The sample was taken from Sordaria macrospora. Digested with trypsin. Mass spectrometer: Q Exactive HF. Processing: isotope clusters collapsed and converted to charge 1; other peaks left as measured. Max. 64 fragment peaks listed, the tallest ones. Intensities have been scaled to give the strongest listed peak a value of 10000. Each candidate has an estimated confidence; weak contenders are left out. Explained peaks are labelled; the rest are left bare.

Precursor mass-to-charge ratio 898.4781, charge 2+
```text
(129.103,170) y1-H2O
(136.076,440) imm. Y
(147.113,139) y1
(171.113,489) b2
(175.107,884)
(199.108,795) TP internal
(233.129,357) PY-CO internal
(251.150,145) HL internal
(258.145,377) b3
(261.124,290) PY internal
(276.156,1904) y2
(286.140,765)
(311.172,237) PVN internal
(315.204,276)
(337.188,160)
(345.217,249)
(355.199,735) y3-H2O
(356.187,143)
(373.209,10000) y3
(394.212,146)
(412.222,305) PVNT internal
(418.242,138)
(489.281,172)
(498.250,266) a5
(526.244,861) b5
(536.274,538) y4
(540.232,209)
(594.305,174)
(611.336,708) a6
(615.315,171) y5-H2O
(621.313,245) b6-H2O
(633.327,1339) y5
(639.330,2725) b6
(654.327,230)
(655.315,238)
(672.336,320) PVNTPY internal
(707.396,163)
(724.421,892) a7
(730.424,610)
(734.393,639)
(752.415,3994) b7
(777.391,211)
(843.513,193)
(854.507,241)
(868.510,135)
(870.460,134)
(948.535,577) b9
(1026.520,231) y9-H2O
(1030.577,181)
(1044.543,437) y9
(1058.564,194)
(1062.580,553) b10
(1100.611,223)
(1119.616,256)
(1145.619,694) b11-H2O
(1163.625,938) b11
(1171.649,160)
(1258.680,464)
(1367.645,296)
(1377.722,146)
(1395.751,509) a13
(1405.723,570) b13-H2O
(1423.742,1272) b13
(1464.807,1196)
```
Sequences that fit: {"IGSMHLLPVNTPYPT(+27.99)K": "medium", "IGSMHLLPVNTPYPTK(+27.99)": "very low"}
Too few site-determining ions to place the modification firmly.
Source protein: Biotin carboxylase (SMACR_09567, A0A8S8ZG96)
Taxon: Sordaria macrospora
Observed mass: 1794.942 Da